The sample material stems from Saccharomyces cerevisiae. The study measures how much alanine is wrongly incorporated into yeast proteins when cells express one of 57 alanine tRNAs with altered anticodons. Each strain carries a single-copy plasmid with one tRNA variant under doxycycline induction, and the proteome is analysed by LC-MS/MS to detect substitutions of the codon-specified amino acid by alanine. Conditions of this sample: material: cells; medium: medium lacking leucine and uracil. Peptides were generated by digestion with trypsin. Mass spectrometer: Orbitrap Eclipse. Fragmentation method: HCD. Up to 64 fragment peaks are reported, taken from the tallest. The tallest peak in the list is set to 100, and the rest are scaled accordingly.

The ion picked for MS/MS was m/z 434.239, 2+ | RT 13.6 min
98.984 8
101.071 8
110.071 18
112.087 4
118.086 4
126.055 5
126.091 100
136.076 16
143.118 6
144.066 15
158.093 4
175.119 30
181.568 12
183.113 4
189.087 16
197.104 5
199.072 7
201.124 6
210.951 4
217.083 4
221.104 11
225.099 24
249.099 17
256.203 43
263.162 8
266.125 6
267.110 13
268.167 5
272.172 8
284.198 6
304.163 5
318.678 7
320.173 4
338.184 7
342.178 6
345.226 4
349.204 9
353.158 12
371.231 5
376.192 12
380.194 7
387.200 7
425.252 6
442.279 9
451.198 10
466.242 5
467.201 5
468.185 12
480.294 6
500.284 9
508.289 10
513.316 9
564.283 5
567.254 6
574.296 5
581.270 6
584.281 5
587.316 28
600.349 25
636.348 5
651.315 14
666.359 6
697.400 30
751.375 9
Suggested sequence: K[+42.0106]LSHQNV 99%
Modifications: acetylation on K1
Share of listed intensity explained: 32%
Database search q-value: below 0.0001
Observed mass: 866.463 Da
Stretches of unproven order: K1-L2
Assignments:
98.984 8 unknown
101.071 8 immonium Q
110.071 18 immonium H
112.087 4 unknown
118.086 4 y1
126.055 5 unknown
126.091 100 immonium K(ac)-NH3
136.076 16 unknown
143.118 6 a1
144.066 15 unknown
158.093 4 unknown
175.119 30 unknown
181.568 12 unknown
183.113 4 unknown
189.087 16 unknown
197.104 5 unknown
199.072 7 unknown
201.124 6 unknown
210.951 4 unknown
217.083 4 unknown
221.104 11 unknown
225.099 24 unknown
249.099 17 unknown
256.203 43 a2
263.162 8 unknown
266.125 6 unknown
267.110 13 unknown
268.167 5 unknown
272.172 8 unknown
284.198 6 b2
304.163 5 unknown
318.678 7 b5^2
320.173 4 unknown
338.184 7 unknown
342.178 6 y3-H2O
345.226 4 unknown
349.204 9 unknown
353.158 12 unknown
371.231 5 b3
376.192 12 unknown
380.194 7 unknown
387.200 7 unknown
425.252 6 unknown
442.279 9 unknown
451.198 10 unknown
466.242 5 unknown
467.201 5 unknown
468.185 12 unknown
480.294 6 a4
500.284 9 unknown
508.289 10 b4
513.316 9 unknown
564.283 5 unknown
567.254 6 y5-NH3
574.296 5 unknown
581.270 6 unknown
584.281 5 y5
587.316 28 unknown
600.349 25 unknown
636.348 5 b5
651.315 14 unknown
666.359 6 unknown
697.400 30 unknown
751.375 9 unknown